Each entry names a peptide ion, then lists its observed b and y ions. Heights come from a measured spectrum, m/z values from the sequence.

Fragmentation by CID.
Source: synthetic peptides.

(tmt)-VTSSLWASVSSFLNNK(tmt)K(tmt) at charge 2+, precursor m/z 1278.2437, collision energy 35
376.276   4 y1, 430.286   6 b2, 517.318   8 b3, 604.350   27 b4, 698.422   4 y8^2+
717.434   52 b5, 733.534   15 y2, 747.956   2 y9^2+, 791.472   6 y10^2+, 826.990   6 y11^2+
847.577   17 y3, 903.514   56 b6, 920.030   12 y12^2+, 961.620   37 y4, 974.551   70 b7
976.572   5 y13^2+, 1020.088   5 y14^2+, 1061.583   41 b8, 1063.604   13 y15^2+, 1074.703   33 y5
1090.609   15 b16^2+, 1114.128   36 y16^2+, 1160.651   14 b9, 1221.772   33 y6, 1247.683   35 b10
1308.804   37 y7, 1334.715   4 b11, 1395.836   100 y8, 1481.784   4 b12, 1494.904   28 y9
1581.937   71 y10, 1594.868   17 b13, 1652.974   60 y11, 1708.911   11 b14, 1822.954   6 b15
1839.053   37 y12, 1952.137   8 y13

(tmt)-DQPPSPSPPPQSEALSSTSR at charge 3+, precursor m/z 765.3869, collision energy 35
450.231   3 y4, 469.233   2 y9^2+, 473.256   5 b2, 537.263   5 y5, 570.308   2 b3
581.789   2 y11^2+, 630.315   5 y12^2+, 650.347   4 y6, 678.841   100 y13^2+, 721.384   8 y7
722.357   4 y14^2+, 754.393   10 b5, 814.400   1 y16^2+, 850.427   1 y8, 851.446   2 b6
911.453   3 y18^2+, 937.458   2 y9, 938.478   35 b7, 1162.570   2 y11, 1259.623   5 y12
1356.675   2 y13, 1357.695   2 b11

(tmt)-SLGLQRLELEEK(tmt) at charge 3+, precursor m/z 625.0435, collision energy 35
317.202   16 b1, 376.276   43 y1, 430.286   11 b2, 442.779   43 b6^2+, 487.308   36 b3
499.321   7 b7^2+, 505.318   66 y2, 563.843   100 b8^2+, 573.340   11 y7^2+, 600.392   45 b4
634.361   34 y3, 637.369   7 y8^2+, 684.906   70 b10^2+, 693.911   14 y9^2+, 722.422   43 y10^2+
728.450   20 b5, 747.445   75 y4, 749.427   52 b11^2+, 778.964   43 y11^2+, 876.488   20 y5
989.572   23 y6, 1126.678   5 b8, 1368.805   2 b10

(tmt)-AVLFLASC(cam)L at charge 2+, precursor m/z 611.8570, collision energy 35
292.133   26 y2, 301.207   3 b1, 379.165   40 y3, 400.276   4 b2, 450.202   26 y4
513.360   13 b3, 563.286   19 y5, 660.428   19 b4, 710.354   5 y6, 773.512   35 b5
823.438   2 y7, 844.549   100 b6, 931.581   32 b7

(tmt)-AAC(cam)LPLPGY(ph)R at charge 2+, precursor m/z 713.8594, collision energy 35
301.207   17 b1, 372.244   16 b2, 418.149   2 y2, 475.170   6 y3, 532.275   43 b3
572.223   94 y4, 645.359   65 b4, 685.307   10 y5, 742.412   13 b5, 782.360   80 y6
855.496   100 b6, 895.444   21 y7, 952.549   1 b7, 1009.570   3 b8, 1055.474   5 y8
1126.511   21 y9, 1252.600   10 b9

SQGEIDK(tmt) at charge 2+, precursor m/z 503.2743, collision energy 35
216.098   39 b2, 273.119   6 b3, 367.218   4 y4^2+, 376.276   33 y1, 395.729   4 y5^2+
402.162   43 b4, 459.758   5 y6^2+, 491.303   100 y2, 515.246   22 b5, 604.387   75 y3
630.273   16 b6, 733.429   9 y4, 790.451   88 y5